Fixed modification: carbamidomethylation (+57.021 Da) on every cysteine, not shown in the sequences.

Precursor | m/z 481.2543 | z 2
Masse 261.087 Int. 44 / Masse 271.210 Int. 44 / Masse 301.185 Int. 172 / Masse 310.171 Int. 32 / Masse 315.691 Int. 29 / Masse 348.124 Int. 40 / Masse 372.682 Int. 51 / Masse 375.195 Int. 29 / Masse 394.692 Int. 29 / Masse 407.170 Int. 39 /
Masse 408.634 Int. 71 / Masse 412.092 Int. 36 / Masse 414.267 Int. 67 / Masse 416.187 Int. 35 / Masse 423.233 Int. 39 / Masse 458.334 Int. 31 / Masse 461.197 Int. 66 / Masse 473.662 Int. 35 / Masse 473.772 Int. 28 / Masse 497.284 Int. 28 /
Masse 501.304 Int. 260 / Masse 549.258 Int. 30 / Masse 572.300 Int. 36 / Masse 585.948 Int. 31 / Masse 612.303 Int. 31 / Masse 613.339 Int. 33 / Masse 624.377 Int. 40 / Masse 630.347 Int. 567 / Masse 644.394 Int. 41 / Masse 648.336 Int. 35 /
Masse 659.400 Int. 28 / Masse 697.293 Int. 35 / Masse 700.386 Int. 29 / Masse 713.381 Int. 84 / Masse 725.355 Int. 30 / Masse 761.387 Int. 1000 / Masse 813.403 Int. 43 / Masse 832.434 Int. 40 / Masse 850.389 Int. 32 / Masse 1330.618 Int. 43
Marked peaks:
301.19,y3 +PGK
414.27,y4 +L
501.30,y5 +S
630.35,y6 +E
761.39,y7 +M
461.20,b4
372.68,y7-NH3++
261.09,int ME
348.12,int MES
Best hit: SLMESLPGK (0.99)
Modifications: none; Calculated monoisotopic mass: 960.4950 Da; Backbone bonds with an ion: 5 of 8; From protein: Tumor necrosis factor receptor superfamily member 11B (TNFRSF11B, O00300); Position in protein: 297-305; Order not fixed by the main ion series: S1-L2, P7-K9

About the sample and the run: Sample from Homo sapiens. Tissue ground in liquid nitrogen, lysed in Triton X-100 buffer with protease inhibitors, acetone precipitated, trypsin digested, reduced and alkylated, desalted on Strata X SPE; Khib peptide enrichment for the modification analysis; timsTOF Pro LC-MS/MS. Cleaved with trypsin. The spectra were recorded on timsTOF Pro. Multiply charged fragments may be listed at their singly charged m/z, since the data were charge-deconvoluted.